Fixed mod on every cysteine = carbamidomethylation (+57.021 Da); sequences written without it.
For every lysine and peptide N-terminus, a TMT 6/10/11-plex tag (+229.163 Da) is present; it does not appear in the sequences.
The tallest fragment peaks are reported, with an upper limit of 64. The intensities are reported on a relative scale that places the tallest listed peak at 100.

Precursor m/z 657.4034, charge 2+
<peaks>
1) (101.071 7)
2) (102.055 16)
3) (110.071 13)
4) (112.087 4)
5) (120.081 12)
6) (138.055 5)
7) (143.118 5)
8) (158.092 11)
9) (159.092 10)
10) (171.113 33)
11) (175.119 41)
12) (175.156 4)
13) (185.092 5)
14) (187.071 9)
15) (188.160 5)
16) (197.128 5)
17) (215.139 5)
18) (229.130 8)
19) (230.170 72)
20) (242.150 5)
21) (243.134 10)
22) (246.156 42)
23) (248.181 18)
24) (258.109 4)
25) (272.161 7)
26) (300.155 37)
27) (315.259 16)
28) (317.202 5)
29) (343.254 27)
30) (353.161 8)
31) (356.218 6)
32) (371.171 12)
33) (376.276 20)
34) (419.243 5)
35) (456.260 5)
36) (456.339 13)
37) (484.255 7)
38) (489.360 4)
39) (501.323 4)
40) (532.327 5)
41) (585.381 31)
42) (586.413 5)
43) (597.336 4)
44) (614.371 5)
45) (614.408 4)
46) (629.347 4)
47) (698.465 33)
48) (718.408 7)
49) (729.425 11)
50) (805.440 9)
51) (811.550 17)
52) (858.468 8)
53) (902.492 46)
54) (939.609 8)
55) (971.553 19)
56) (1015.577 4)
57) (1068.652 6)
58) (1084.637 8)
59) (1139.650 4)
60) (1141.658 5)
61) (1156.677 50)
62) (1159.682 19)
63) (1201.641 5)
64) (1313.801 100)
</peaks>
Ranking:
- LLELLQEAR [0.99]
Elemental formula: C56[13C]4H105N14[15N]O17
Calculated monoisotopic mass: 1312.7917 Da
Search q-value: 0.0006
From protein: Prominin-2 (PROM2, Q8N271)
Location: 294-302
Species: Homo sapiens
Stretches of unproven order: none
Assigned peaks: Imm-Q (101.071); Imm-E (102.055); Imm-R-NH3 (112.087); y1-NH3 (158.092); y1 (175.119); y2-NH3 (229.130); tag ion (230.170); y2 (246.156); a1 (315.259); b1 (343.254); internal-LEL (356.218); b2 (456.339); b3 (585.381); b4 (698.465); y6 (729.425); b5 (811.550); y7 (858.468); b6 (939.609); y8 (971.553); b7 (1068.652); p (1313.801)

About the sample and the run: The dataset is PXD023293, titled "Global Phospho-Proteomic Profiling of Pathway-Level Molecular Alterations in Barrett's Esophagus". Source species: Homo sapiens. Experimental condition: material: esophageal biopsy; multiplexed: Barrett's esophagus, paired adjacent normal and non-Barrett's control biopsies. The protease here was trypsin. Data were collected on Q Exactive HF-X. The peak lists were processed by MaxQuant, which moves fragments of known charge to their 1+ m/z.